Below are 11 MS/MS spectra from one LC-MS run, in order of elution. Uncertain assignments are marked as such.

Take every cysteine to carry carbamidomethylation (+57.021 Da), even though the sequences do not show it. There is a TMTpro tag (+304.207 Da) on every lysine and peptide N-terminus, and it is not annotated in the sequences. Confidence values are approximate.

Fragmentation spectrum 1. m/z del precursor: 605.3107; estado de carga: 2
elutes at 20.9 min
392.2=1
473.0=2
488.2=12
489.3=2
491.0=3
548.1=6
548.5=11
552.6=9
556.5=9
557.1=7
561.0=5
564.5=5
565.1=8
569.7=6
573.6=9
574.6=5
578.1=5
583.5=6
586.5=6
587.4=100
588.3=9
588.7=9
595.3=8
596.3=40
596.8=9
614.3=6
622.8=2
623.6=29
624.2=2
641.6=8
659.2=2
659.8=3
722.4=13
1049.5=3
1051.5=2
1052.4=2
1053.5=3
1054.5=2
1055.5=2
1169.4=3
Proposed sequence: SSQDGAQGR - 90%
Chemical formula: C41[13C]7H81N15[15N]2O19; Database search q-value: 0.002; Source protein: non-specific serine/threonine protein kinase (KY5_4129c, A0A291QCC8); Residues: 2-10; Neutral mass: 1208.607 Da
Peak labels:
| m/z | ion |
|---|---|
| 488.2 | y5 |
| 392.2 | b1 |
| 722.4 | b4 |
| 596.3 | p-H2O^2+ |
| 489.3 | y5 iso1 |

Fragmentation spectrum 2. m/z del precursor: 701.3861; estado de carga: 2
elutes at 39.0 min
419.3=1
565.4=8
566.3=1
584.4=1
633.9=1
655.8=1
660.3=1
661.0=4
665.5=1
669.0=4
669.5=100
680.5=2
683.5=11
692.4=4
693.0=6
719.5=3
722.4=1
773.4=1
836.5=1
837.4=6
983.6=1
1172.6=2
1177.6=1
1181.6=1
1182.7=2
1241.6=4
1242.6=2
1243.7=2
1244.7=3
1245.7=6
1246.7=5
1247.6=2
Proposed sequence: NM[Oxidation]GVDNK - 90%
Chemical formula: C46[13C]14H102N12[15N]4O19S; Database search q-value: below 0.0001; Source protein: cAMP-binding proteins-catabolite gene activator and regulatory subunit of cAMP-dependent protein kinase (KY5_2744, A0A291Q809); Residues: 420-426; Neutral mass: 1400.758 Da
Peak labels:
| m/z | ion |
|---|---|
| 565.4 | y2 |
| 419.3 | b1 |
| 722.4 | b4 |
| 837.4 | b5 |
| 692.4 | p-H2O^2+ |

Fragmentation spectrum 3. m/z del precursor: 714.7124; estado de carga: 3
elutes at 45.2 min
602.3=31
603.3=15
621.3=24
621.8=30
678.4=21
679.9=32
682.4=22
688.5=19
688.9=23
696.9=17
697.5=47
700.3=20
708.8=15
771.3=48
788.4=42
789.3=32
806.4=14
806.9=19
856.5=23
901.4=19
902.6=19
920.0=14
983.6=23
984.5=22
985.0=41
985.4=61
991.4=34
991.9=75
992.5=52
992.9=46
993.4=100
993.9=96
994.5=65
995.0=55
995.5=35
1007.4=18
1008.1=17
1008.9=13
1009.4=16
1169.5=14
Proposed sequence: RPGENTGPQLGEAVQER - 90%
Chemical formula: C83[13C]7H149N27[15N]2O31; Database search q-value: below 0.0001; Source protein: Putative DNA-binding protein (KY5_5984c, A0A291QHC9); Residues: 110-126; Neutral mass: 2141.115 Da
Peak labels:
| m/z | ion |
|---|---|
| 602.3 | y5 |
| 788.4 | y7 |
| 901.4 | y8 |
| 700.3 | y13^2+ |
| 621.8 | b9^2+ |
| 678.4 | b10^2+ |
| 806.9 | b13^2+ |
| 920.0 | b15^2+ |
| 985.0 | b16^2+ |
| 771.3 | b12^2+ or y7-NH3 |
| 708.8 | p-H2O^3+ |
| 603.3 | y5 iso1 |

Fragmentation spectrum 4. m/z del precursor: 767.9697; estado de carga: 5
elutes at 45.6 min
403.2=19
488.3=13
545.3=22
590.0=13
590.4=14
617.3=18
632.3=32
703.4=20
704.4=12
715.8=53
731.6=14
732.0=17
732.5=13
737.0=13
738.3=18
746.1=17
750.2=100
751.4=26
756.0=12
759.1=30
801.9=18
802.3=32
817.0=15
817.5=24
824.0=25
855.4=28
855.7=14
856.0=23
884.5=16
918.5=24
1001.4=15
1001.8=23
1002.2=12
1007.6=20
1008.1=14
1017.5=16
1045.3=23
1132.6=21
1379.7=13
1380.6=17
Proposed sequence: GDDEDRREPPAPGAPGAAEAGQDPSAGGSLASGGGAGAR - 90%
Chemical formula: C149[13C]7H248N50[15N]2O61; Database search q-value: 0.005; Source protein: VanW family protein (KY5_5233, A0A291QEW3); Residues: 92-130; Neutral mass: 3834.812 Da
Peak labels:
| m/z | ion |
|---|---|
| 488.3 | y6 |
| 545.3 | y7 |
| 632.3 | y8 |
| 703.4 | y9 |
| 1017.5 | y13 |
| 884.5 | b14^2+ |
| 732.0 | b19^3+ |
| 1132.6 | b20^2+ |
| 855.7 | b23^3+ |
| 1007.6 | b29^3+ |
| 1045.3 | b30^3+ |
| 704.4 | y9 iso1 |

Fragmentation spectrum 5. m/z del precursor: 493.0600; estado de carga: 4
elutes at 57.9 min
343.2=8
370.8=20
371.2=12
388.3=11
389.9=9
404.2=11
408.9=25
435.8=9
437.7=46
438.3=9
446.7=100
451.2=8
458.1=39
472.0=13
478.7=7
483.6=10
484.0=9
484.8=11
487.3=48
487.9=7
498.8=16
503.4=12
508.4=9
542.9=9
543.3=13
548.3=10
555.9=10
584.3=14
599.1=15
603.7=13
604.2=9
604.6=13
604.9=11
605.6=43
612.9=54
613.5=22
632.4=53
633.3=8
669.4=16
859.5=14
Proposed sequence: VVELGGHVVKPAR - 99%
Chemical formula: C77[13C]14H155N21[15N]4O22; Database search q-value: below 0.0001; Source protein: SgaA-like protein (KY5_5982c, A0A291QGR2); Residues: 244-256; Neutral mass: 1968.211 Da
Peak labels:
| m/z | ion |
|---|---|
| 343.2 | y3 |
| 388.3 | y4^2+ |
| 437.7 | y5^2+ |
| 487.3 | y6^2+ |
| 555.9 | y7^2+ |
| 371.2 | y7^3+ |
| 584.3 | y8^2+ |
| 612.9 | y9^2+ |
| 669.4 | y10^2+ |
| 446.7 | y10^3+ |
| 404.2 | b1 |
| 503.4 | b2 |
| 632.4 | b3 |
| 859.5 | b6 |
| 498.8 | b7^2+ |
| 548.3 | b8^2+ |
| 633.3 | b3 iso1 |

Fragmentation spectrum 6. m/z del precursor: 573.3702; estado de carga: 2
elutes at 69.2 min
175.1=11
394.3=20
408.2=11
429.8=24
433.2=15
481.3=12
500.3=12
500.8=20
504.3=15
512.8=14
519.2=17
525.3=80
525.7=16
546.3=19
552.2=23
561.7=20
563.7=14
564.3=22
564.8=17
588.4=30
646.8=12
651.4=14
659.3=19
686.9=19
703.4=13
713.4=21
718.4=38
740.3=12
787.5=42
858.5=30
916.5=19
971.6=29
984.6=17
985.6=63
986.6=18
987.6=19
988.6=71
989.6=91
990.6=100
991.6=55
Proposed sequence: QLIQALR - 95%
Chemical formula: C45[13C]7H93N13[15N]2O13; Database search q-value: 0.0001; Neutral mass: 1144.726 Da
Peak labels:
| m/z | ion |
|---|---|
| 175.1 | y1 |
| 713.4 | y6 |
| 433.2 | b1 |
| 546.3 | b2 |
| 659.3 | b3 |
| 787.5 | b4 |
| 858.5 | b5 |
| 971.6 | b6 |
| 564.3 | p-H2O^2+ |

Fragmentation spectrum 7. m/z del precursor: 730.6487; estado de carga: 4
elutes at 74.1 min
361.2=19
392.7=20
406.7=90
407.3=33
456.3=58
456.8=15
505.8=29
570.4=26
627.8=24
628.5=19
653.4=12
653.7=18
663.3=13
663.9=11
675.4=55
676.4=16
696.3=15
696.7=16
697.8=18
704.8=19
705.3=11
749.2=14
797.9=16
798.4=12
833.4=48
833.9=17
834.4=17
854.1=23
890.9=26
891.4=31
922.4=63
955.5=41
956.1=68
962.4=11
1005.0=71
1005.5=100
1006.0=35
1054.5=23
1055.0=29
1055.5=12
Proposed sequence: ELGAHVVEDATVKEPLFDGER - 99%
Chemical formula: C117[13C]14H209N29[15N]4O41; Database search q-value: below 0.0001; Source protein: FAD-binding protein (KY5_6674, A0A291QJE3); Residues: 120-140; Neutral mass: 2918.566 Da
Peak labels:
| m/z | ion |
|---|---|
| 361.2 | y3 |
| 833.4 | y7 |
| 962.4 | y8 |
| 797.9 | y11^2+ |
| 833.9 | y12^2+ |
| 891.4 | y13^2+ |
| 955.5 | y14^2+ |
| 1005.5 | y15^2+ |
| 1055.0 | y16^2+ |
| 749.2 | y17^3+ |
| 675.4 | b4 |
| 406.7 | b5^2+ |
| 456.3 | b6^2+ |
| 505.8 | b7^2+ |
| 570.4 | b8^2+ |
| 627.8 | b9^2+ |
| 663.3 | b10^2+ |
| 696.7 | b14^3+ |
| 854.1 | b18^3+ |
| 676.4 | b4 iso1 |

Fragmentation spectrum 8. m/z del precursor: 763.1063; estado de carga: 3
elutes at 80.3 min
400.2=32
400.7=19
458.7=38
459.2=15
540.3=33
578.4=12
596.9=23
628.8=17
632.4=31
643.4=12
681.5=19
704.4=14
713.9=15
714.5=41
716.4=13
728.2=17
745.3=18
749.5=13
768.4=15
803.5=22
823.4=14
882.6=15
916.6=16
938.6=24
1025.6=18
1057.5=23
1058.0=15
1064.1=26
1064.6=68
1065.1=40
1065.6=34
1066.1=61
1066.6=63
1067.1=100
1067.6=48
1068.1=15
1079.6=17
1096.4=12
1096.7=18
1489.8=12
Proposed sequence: AGGLTVLVSASLDRPGSQVR - 90%
Chemical formula: C92[13C]7H172N28[15N]2O31; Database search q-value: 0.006; Source protein: Putative peptidase (KY5_5229c, A0A291QFF3); Residues: 429-448; Neutral mass: 2286.297 Da
Peak labels:
| m/z | ion |
|---|---|
| 643.4 | y6 |
| 400.2 | y7^2+ |
| 704.4 | b5 |
| 803.5 | b6 |
| 916.6 | b7 |
| 745.3 | b13^2+ |
| 823.4 | b14^2+ |
| 1057.5 | b19^2+ |
| 578.4 | b10-H2O^2+ |

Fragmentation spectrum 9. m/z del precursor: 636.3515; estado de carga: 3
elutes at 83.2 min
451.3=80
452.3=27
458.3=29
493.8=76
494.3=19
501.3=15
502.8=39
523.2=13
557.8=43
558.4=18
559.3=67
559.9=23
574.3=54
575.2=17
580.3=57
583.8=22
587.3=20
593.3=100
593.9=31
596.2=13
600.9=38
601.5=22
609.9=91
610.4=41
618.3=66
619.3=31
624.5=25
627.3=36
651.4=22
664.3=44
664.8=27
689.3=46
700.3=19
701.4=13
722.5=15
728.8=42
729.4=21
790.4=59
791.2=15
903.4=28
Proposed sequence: IEVSLSAITDPSTGGR - 90%
Chemical formula: C75[13C]7H140N20[15N]2O29; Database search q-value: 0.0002; Source protein: Zinc carboxypeptidase (KY5_1872c, A0A291Q522); Residues: 879-894; Neutral mass: 1906.033 Da
Peak labels:
| m/z | ion |
|---|---|
| 574.3 | y6 |
| 689.3 | y7 |
| 790.4 | y8 |
| 903.4 | y9 |
| 559.3 | b8^2+ |
| 609.9 | b9^2+ |
| 618.3 | a3 |
| 575.2 | y6 iso1 |
| 791.2 | y8 iso1 |

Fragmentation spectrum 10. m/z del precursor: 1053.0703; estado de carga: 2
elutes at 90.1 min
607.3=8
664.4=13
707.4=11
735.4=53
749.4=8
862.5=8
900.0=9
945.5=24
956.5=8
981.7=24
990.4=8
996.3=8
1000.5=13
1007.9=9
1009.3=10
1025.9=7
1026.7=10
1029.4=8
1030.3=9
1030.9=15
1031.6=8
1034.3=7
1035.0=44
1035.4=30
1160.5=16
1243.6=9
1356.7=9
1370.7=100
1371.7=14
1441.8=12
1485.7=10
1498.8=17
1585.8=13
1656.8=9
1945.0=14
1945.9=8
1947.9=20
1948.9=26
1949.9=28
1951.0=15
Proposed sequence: GSASGAPLIGGALATLECR - 99%
Chemical formula: C83[13C]7H154N24[15N]2O29S; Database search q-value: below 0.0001; Source protein: Nitrilotriacetate monooxygenase component B (KY5_3685, A0A291QB63); Residues: 113-131; Neutral mass: 2104.126 Da
Peak labels:
| m/z | ion |
|---|---|
| 749.4 | y6 |
| 862.5 | y7 |
| 990.4 | y9 |
| 1160.5 | y11 |
| 1370.7 | y13 |
| 1441.8 | y14 |
| 1498.8 | y15 |
| 1585.8 | y16 |
| 1656.8 | y17 |
| 607.3 | b4 |
| 664.4 | b5 |
| 735.4 | b6 |
| 945.5 | b8 |
| 1243.6 | b12 |
| 1356.7 | b13 |
| 1029.4 | y10-H2O |
| 707.4 | a6 |
| 1371.7 | y13 iso1 |

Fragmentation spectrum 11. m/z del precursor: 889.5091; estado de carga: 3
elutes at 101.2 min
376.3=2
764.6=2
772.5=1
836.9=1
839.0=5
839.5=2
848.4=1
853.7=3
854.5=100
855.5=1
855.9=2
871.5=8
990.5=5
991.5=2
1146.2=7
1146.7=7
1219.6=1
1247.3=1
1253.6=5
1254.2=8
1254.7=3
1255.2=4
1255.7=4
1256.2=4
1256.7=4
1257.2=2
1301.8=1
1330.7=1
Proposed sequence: APPTLLLIGRPQDAWLATWSR - 60%
Neutral mass: 2665.505 Da
Peak labels:
| m/z | ion |
|---|---|
| 990.5 | y8 |
| 1330.7 | y11 |
| 1146.2 | y20^2+ |
| 376.3 | b1 |
| 839.0 | b13^2+ |
| 991.5 | y8 iso1 |

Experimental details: Origin (species): Streptomyces formicae. Recorded for this sample: material: whole-cell biomass; medium: SFM agar; time: 5 days growth. The digesting enzyme was trypsin. Instrument: Orbitrap Eclipse, CID. Fragments were measured at unit resolution, so match them within 0.5 m/z.